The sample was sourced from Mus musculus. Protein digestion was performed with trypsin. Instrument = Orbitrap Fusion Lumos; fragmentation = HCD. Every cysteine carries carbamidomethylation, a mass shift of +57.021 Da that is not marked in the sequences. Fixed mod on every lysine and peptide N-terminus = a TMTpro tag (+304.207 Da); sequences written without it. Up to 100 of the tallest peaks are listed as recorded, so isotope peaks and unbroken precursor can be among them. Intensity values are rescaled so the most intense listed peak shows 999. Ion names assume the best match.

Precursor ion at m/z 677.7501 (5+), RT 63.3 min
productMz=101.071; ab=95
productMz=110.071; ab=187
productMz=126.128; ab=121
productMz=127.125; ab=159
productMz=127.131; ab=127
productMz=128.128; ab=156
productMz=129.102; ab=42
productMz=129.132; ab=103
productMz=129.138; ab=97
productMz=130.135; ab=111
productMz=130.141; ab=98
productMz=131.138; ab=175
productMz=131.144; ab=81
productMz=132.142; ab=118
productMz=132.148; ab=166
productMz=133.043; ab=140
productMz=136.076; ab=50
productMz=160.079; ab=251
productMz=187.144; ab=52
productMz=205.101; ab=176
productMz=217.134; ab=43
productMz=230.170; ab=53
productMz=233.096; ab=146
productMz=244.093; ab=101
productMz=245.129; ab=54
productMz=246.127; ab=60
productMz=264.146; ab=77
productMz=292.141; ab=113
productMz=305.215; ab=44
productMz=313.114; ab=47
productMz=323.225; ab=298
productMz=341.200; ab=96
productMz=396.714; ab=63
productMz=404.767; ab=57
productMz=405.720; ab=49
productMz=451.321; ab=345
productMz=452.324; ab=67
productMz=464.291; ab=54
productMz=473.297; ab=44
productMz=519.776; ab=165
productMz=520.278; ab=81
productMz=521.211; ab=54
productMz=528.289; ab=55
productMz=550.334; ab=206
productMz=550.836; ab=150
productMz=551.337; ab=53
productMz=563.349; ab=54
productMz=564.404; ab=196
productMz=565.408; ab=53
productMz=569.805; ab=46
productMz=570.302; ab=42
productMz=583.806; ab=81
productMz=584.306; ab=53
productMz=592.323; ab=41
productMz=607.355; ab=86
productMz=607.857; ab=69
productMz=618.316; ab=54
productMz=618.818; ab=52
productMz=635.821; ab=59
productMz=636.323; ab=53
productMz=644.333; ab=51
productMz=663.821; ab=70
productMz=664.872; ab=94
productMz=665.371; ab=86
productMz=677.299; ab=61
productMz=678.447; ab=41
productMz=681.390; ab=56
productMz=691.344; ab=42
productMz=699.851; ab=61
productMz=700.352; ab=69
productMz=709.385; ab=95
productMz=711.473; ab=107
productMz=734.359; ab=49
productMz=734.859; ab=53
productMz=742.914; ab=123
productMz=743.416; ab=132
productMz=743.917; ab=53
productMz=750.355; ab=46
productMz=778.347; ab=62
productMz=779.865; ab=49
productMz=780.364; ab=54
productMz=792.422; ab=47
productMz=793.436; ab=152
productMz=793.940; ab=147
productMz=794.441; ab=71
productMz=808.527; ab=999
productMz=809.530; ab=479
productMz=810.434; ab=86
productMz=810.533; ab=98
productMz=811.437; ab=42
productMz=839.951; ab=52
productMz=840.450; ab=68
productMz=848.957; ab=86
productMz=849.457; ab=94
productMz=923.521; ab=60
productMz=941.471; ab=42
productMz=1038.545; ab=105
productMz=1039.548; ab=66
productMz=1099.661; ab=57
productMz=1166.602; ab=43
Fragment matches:
101.071	immonium Q
110.071	immonium H
126.128	reporter
127.125	reporter
127.131	reporter
128.128	reporter
129.132	reporter
129.138	reporter
130.135	reporter
130.141	reporter
131.138	reporter
131.144	reporter
132.142	reporter
132.148	reporter
133.043	immonium C(cam)
136.076	immonium Y
292.141	int. PGH
305.215	cleaved tag
404.767	y4(2+)
451.321	y1
452.324	y1 M+1
473.297	y5(2+)
550.334	y7(2+)
550.836	y7(2+) M+1
551.337	y7(2+) M+2
564.404	y2
565.408	y2 M+1
607.355	y8(2+)
607.857	y8(2+) M+1
664.872	y9(2+)
665.371	y9(2+) M+1
711.473	y3
742.914	y11(2+)
743.416	y11(2+) M+1
743.917	y11(2+) M+2
793.436	y12(2+)
793.940	y12(2+) M+1
794.441	y12(2+) M+2
808.527	y4
809.530	y4 M+1
810.533	y4 M+2
848.957	y13-17(2+)
849.457	y13-17(2+) M+1
941.471	b6
1099.661	y7
Likeliest peptide: MTPSGYTLDQCIQTGVDNPGHPFIK
Probability: 0.99
Modified residues: only the fixed ones; Calculated mass: 3383.7139 Da; Precursor mass error: +0.1 ppm; Intensity explained: 61%; Backbone bonds with an ion: 11 of 24; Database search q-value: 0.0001; Protein: Creatine kinase S-type, mitochondrial (Ckmt2, Q6P8J7); Protein positions: 80-104; Observed mass: 3383.714 Da